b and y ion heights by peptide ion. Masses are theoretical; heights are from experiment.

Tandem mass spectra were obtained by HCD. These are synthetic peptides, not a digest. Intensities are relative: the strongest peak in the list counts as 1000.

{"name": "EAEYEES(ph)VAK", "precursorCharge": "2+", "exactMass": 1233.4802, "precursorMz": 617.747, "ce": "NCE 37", "ions": [
  {"mass": 147.1128, "i": 790, "ann": "y1"},
  {"mass": 201.0870, "i": 900, "ann": "b2"},
  {"mass": 218.1499, "i": 1000, "ann": "y2"},
  {"mass": 317.2183, "i": 320, "ann": "y3"},
  {"mass": 330.1296, "i": 190, "ann": "b3"},
  {"mass": 484.2167, "i": 210, "ann": "y4"},
  {"mass": 613.2593, "i": 90, "ann": "y5"},
  {"mass": 742.3019, "i": 110, "ann": "y6"},
  {"mass": 905.3652, "i": 320, "ann": "y7"},
  {"mass": 1034.4078, "i": 110, "ann": "y8"}
]}

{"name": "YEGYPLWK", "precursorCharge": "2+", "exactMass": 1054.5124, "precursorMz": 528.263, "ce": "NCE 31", "ions": [
  {"mass": 147.1128, "i": 260, "ann": "y1"},
  {"mass": 272.1681, "i": 50, "ann": "y4++"},
  {"mass": 293.1132, "i": 430, "ann": "b2"},
  {"mass": 333.1921, "i": 310, "ann": "y2"},
  {"mass": 350.1347, "i": 140, "ann": "b3"},
  {"mass": 446.2762, "i": 40, "ann": "y3"},
  {"mass": 543.3289, "i": 640, "ann": "y4"},
  {"mass": 706.3923, "i": 60, "ann": "y5"},
  {"mass": 763.4138, "i": 1000, "ann": "y6"},
  {"mass": 892.4564, "i": 350, "ann": "y7"}
]}

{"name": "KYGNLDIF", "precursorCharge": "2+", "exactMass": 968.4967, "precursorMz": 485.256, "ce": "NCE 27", "ions": [
  {"mass": 166.0863, "i": 970, "ann": "y1"},
  {"mass": 279.1703, "i": 110, "ann": "y2"},
  {"mass": 292.1656, "i": 30, "ann": "b2"},
  {"mass": 346.1741, "i": 60, "ann": "b6++"},
  {"mass": 463.2299, "i": 60, "ann": "b4"},
  {"mass": 576.3140, "i": 130, "ann": "b5"},
  {"mass": 691.3409, "i": 1000, "ann": "b6"},
  {"mass": 804.4250, "i": 660, "ann": "b7"}
]}

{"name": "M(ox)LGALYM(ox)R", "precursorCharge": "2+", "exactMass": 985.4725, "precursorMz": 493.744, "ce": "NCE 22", "ions": [
  {"mass": 175.1190, "i": 40, "ann": "y1"},
  {"mass": 261.1267, "i": 450, "ann": "b2"},
  {"mass": 318.1482, "i": 100, "ann": "b3"},
  {"mass": 322.1544, "i": 50, "ann": "y2"},
  {"mass": 389.1853, "i": 120, "ann": "b4"},
  {"mass": 485.2177, "i": 300, "ann": "y3"},
  {"mass": 502.2694, "i": 60, "ann": "b5"},
  {"mass": 598.3018, "i": 230, "ann": "y4"},
  {"mass": 669.3389, "i": 150, "ann": "y5"},
  {"mass": 726.3604, "i": 1000, "ann": "y6"},
  {"mass": 812.3681, "i": 10, "ann": "b7"},
  {"mass": 839.4444, "i": 90, "ann": "y7"}
]}

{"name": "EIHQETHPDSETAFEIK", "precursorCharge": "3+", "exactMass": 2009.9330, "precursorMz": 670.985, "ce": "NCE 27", "ions": [
  {"mass": 147.1128, "i": 259, "ann": "y1"},
  {"mass": 243.1339, "i": 49, "ann": "b2"},
  {"mass": 260.1969, "i": 432, "ann": "y2"},
  {"mass": 380.1928, "i": 247, "ann": "b3"},
  {"mass": 389.2395, "i": 49, "ann": "y3"},
  {"mass": 438.2039, "i": 99, "ann": "b7++"},
  {"mass": 508.2514, "i": 62, "ann": "b4"},
  {"mass": 536.3079, "i": 37, "ann": "y4"},
  {"mass": 544.2438, "i": 49, "ann": "b9++"},
  {"mass": 568.7772, "i": 1000, "ann": "y10++"},
  {"mass": 587.7598, "i": 25, "ann": "b10++"},
  {"mass": 607.3450, "i": 62, "ann": "y5"},
  {"mass": 637.2940, "i": 136, "ann": "b5"},
  {"mass": 652.2811, "i": 37, "ann": "b11++"},
  {"mass": 687.8304, "i": 148, "ann": "y12++"},
  {"mass": 702.8049, "i": 74, "ann": "b12++"},
  {"mass": 708.3926, "i": 99, "ann": "y6"},
  {"mass": 738.3417, "i": 284, "ann": "b6"},
  {"mass": 752.3517, "i": 123, "ann": "y13++"},
  {"mass": 811.8577, "i": 136, "ann": "b14++"},
  {"mass": 816.3810, "i": 346, "ann": "y14++"},
  {"mass": 837.4352, "i": 37, "ann": "y7"},
  {"mass": 875.4006, "i": 185, "ann": "b7"},
  {"mass": 876.3790, "i": 395, "ann": "b15++"},
  {"mass": 884.9105, "i": 420, "ann": "y15++"},
  {"mass": 924.4673, "i": 198, "ann": "y8"},
  {"mass": 941.4525, "i": 12, "ann": "y16++"},
  {"mass": 1039.4943, "i": 111, "ann": "y9"},
  {"mass": 1136.5470, "i": 346, "ann": "y10"}
]}

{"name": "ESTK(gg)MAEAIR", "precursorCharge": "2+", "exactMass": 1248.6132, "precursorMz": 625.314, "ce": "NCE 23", "ions": [
  {"mass": 175.1190, "i": 610, "ann": "y1"},
  {"mass": 288.2030, "i": 330, "ann": "y2"},
  {"mass": 359.2401, "i": 390, "ann": "y3"},
  {"mass": 466.7527, "i": 280, "ann": "y7++"},
  {"mass": 488.2827, "i": 350, "ann": "y4"},
  {"mass": 517.2766, "i": 740, "ann": "y8++"},
  {"mass": 559.3198, "i": 900, "ann": "y5"},
  {"mass": 560.2675, "i": 90, "ann": "b4"},
  {"mass": 560.7926, "i": 230, "ann": "y9++"},
  {"mass": 690.3604, "i": 1000, "ann": "y6"},
  {"mass": 762.3451, "i": 120, "ann": "b6"},
  {"mass": 932.4982, "i": 200, "ann": "y7"},
  {"mass": 1033.5459, "i": 110, "ann": "y8"},
  {"mass": 1075.5088, "i": 240, "ann": "b9"}
]}

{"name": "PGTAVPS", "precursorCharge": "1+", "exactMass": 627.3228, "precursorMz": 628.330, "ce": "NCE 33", "ions": [
  {"mass": 155.0815, "i": 260, "ann": "b2"},
  {"mass": 203.1026, "i": 1000, "ann": "y2"},
  {"mass": 256.1292, "i": 680, "ann": "b3"},
  {"mass": 302.1711, "i": 670, "ann": "y3"},
  {"mass": 426.2347, "i": 80, "ann": "b5"},
  {"mass": 523.2875, "i": 130, "ann": "b6"}
]}

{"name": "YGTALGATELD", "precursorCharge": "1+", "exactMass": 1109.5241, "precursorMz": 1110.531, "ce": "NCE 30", "ions": [
  {"mass": 221.0921, "i": 322, "ann": "b2"},
  {"mass": 247.1288, "i": 536, "ann": "y2"},
  {"mass": 322.1397, "i": 643, "ann": "b3"},
  {"mass": 393.1768, "i": 1000, "ann": "b4"},
  {"mass": 477.2191, "i": 428, "ann": "y4"},
  {"mass": 506.2609, "i": 589, "ann": "b5"},
  {"mass": 563.2824, "i": 607, "ann": "b6"},
  {"mass": 605.2777, "i": 322, "ann": "y6"},
  {"mass": 634.3195, "i": 625, "ann": "b7"},
  {"mass": 718.3618, "i": 750, "ann": "y7"},
  {"mass": 864.4098, "i": 607, "ann": "b9"}
]}

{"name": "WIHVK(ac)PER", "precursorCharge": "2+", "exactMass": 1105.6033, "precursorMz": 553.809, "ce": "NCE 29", "ions": [
  {"mass": 175.1190, "i": 90, "ann": "y1"},
  {"mass": 300.1707, "i": 10, "ann": "b2"},
  {"mass": 401.2143, "i": 70, "ann": "y3"},
  {"mass": 404.2272, "i": 1000, "ann": "y6++"},
  {"mass": 437.2296, "i": 160, "ann": "b3"},
  {"mass": 460.7693, "i": 90, "ann": "y7++"},
  {"mass": 536.2980, "i": 90, "ann": "b4"},
  {"mass": 571.3198, "i": 190, "ann": "y4"},
  {"mass": 670.3882, "i": 250, "ann": "y5"},
  {"mass": 706.4035, "i": 20, "ann": "b5"},
  {"mass": 807.4471, "i": 290, "ann": "y6"}
]}

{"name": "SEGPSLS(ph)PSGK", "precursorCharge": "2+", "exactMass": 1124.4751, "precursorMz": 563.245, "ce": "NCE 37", "ions": [
  {"mass": 147.1128, "i": 720, "ann": "y1"},
  {"mass": 204.1343, "i": 280, "ann": "y2"},
  {"mass": 217.0819, "i": 710, "ann": "b2"},
  {"mass": 274.1034, "i": 170, "ann": "b3"},
  {"mass": 291.1663, "i": 110, "ann": "y3"},
  {"mass": 388.2191, "i": 1000, "ann": "y4"},
  {"mass": 426.6968, "i": 240, "ann": "y8++"},
  {"mass": 555.2174, "i": 120, "ann": "y5"},
  {"mass": 909.4077, "i": 180, "ann": "y9"}
]}

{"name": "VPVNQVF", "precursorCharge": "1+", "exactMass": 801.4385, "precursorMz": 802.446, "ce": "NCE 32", "ions": [
  {"mass": 166.0863, "i": 70, "ann": "y1"},
  {"mass": 197.1284, "i": 400, "ann": "b2"},
  {"mass": 296.1969, "i": 110, "ann": "b3"},
  {"mass": 393.2133, "i": 100, "ann": "y3"},
  {"mass": 410.2398, "i": 380, "ann": "b4"},
  {"mass": 507.2562, "i": 40, "ann": "y4"},
  {"mass": 538.2984, "i": 1000, "ann": "b5"},
  {"mass": 637.3668, "i": 320, "ann": "b6"},
  {"mass": 703.3774, "i": 190, "ann": "y6"}
]}

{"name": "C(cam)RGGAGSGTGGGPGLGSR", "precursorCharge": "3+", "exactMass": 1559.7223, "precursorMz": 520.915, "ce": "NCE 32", "ions": [
  {"mass": 159.0732, "i": 70, "ann": "b2++"},
  {"mass": 175.1190, "i": 80, "ann": "y1"},
  {"mass": 216.0946, "i": 20, "ann": "b4++"},
  {"mass": 262.1510, "i": 50, "ann": "y2"},
  {"mass": 280.1239, "i": 20, "ann": "b6++"},
  {"mass": 293.6690, "i": 1000, "ann": "y6++"},
  {"mass": 317.1390, "i": 20, "ann": "b2"},
  {"mass": 319.1725, "i": 610, "ann": "y3"},
  {"mass": 322.1797, "i": 240, "ann": "y7++"},
  {"mass": 323.6399, "i": 60, "ann": "b7++"},
  {"mass": 350.6905, "i": 20, "ann": "y8++"},
  {"mass": 352.1507, "i": 60, "ann": "b8++"},
  {"mass": 379.2012, "i": 20, "ann": "y9++"},
  {"mass": 402.6745, "i": 80, "ann": "b9++"},
  {"mass": 429.7250, "i": 30, "ann": "y10++"},
  {"mass": 431.1820, "i": 110, "ann": "b4"},
  {"mass": 432.2565, "i": 170, "ann": "y4"},
  {"mass": 459.6960, "i": 50, "ann": "b11++"},
  {"mass": 488.2067, "i": 20, "ann": "b12++"},
  {"mass": 489.2780, "i": 530, "ann": "y5"},
  {"mass": 502.2191, "i": 150, "ann": "b5"},
  {"mass": 559.2405, "i": 260, "ann": "b6"},
  {"mass": 586.3307, "i": 870, "ann": "y6"},
  {"mass": 643.3522, "i": 420, "ann": "y7"},
  {"mass": 646.2726, "i": 330, "ann": "b7"},
  {"mass": 650.2966, "i": 20, "ann": "b16++"},
  {"mass": 700.3737, "i": 800, "ann": "y8"},
  {"mass": 703.2940, "i": 550, "ann": "b8"},
  {"mass": 757.3951, "i": 990, "ann": "y9"},
  {"mass": 804.3417, "i": 200, "ann": "b9"},
  {"mass": 858.4428, "i": 90, "ann": "y10"},
  {"mass": 861.3632, "i": 90, "ann": "b10"},
  {"mass": 918.3846, "i": 100, "ann": "b11"},
  {"mass": 975.4061, "i": 190, "ann": "b12"}
]}